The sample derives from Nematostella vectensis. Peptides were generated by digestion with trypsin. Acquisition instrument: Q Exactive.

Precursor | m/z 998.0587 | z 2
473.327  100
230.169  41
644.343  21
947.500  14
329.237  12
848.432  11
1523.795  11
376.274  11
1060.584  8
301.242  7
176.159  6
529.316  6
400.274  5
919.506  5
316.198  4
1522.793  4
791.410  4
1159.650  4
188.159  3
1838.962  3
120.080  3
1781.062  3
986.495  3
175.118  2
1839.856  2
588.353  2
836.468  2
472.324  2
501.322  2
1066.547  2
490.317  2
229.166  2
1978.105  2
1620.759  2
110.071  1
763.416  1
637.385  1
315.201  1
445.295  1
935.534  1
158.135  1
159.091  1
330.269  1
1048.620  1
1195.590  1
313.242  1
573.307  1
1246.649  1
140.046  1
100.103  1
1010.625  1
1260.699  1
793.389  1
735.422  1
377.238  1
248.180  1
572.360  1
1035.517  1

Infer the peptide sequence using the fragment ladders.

A precursor at m/z 998.0587 with charge 2+ means a neutral mass of 1994.103 Da.

y ladder from the C-terminus, baseline water + proton = 19.018:
y1 376.274: +357.256 = K(+229.16)
y2 473.327: +97.053 = P
y3 588.353: +115.026 = D
y4 735.422: +147.069 = F
y5 836.468: +101.046 = T
y6 935.534: +99.066 = V
y7 1048.620: +113.086 = L/I
Subtract the last y ion from the whole peptide (MH+): 946.49 = a gap, not read here

Take a proton (1.007) as the start and read the b series from the N-terminus:
b1 329.237: +328.230 = V with the terminal +229.16
b2 400.274: +71.037 = A
b3 529.316: +129.042 = E
b4 644.343: +115.027 = D
b5 791.410: +147.067 = F
b6 848.432: +57.022 = G
b7 947.500: +99.068 = V
b8 1060.584: +113.084 = L/I
b9 1159.650: +99.066 = V
b10 1260.699: +101.049 = T
b12 1522.793: +262.094 = possibly D + F, or M + M (order not shown)
Interval from the last b ion to the full peptide (MH+ less H2O): 454.31 = possibly K(+229.16) + P (order not shown)

Spectrum assigned to (tmt)-VAEDFGVIVTFDPK(tmt) (calc. 1994.113 Da). Note that the steps do not separate L from I.

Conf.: almost certain
Fragment annotation: imm F (120.080), tag ion (230.169), a(1) (301.242), b(1) (329.237), y(1) (376.274), b(2) (400.274), y(2) (473.327), a(3) (501.322), b(3) (529.316), y(3) (588.353), b(4) (644.343), y(4) (735.422), a(5) (763.416), b(5) (791.410), y(5) (836.468), b(6) (848.432), a(7) (919.506), y(6) (935.534), b(7) (947.500), y(7) (1048.620), b(8) (1060.584), b(9) (1159.650), b(10) (1260.699), b(12) (1522.793)